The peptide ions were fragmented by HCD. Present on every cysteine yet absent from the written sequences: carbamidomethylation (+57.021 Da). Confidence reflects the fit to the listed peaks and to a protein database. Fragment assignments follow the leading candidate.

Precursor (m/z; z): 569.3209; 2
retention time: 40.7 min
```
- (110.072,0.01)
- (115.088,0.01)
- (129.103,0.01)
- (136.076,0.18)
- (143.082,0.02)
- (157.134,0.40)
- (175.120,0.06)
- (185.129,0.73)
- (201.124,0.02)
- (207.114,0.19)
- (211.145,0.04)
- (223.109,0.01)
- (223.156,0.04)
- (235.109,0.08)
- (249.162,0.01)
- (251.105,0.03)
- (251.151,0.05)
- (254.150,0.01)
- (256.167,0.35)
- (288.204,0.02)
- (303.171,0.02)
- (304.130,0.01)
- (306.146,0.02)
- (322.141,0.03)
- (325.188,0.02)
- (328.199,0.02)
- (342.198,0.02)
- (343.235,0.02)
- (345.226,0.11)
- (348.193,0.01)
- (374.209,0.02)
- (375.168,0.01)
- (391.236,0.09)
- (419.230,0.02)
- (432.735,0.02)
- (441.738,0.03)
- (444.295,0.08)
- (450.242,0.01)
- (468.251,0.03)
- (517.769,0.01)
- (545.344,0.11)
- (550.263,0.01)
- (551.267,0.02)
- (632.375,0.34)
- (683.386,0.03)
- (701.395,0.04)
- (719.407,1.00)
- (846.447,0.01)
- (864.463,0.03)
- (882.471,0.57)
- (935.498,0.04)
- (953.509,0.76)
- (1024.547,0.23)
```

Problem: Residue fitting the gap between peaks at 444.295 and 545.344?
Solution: Here the gap is 101.049, a match for threonine (T) with its residue mass of 101.048.

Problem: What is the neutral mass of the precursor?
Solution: 1136.627 Da [(m/z − 1.00728) × 2].

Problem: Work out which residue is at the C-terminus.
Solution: Arginine (R)

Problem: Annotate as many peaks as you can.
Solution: 115.088: int. AA-CO, 136.076: Y immonium, 143.082: int. AA, 157.134: a2, 175.120: y1, 185.129: b2, 201.124: int. TV, 207.114: int. AY-CO, 223.109: int. YS-CO, 235.109: int. AY, 251.105: int. YS, 256.167: b3, 288.204: y2, 304.130: int. AYS-H2O, 306.146: int. AAY, 322.141: int. AYS, 328.199: y3-NH3, 345.226: y3, 391.236: a4, 419.230: b4, 432.735: y8-H2O++, 441.738: y8++, 444.295: y4, 468.251: y9-H2O++, 545.344: y5, 632.375: y6, 701.395: y7-H2O, 719.407: y7, 864.463: y8-H2O, 882.471: y8, 935.498: y9-H2O, 953.509: y9, 1024.547: y10

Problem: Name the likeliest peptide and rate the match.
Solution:
* LAAYSSTVGLR: very high

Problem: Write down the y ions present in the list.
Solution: y1, y2, y3, y4, y5, y6, y7, y8, y9 and y10.

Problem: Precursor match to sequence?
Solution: m/z (calc) = 569.3168; error = +7.3 ppm.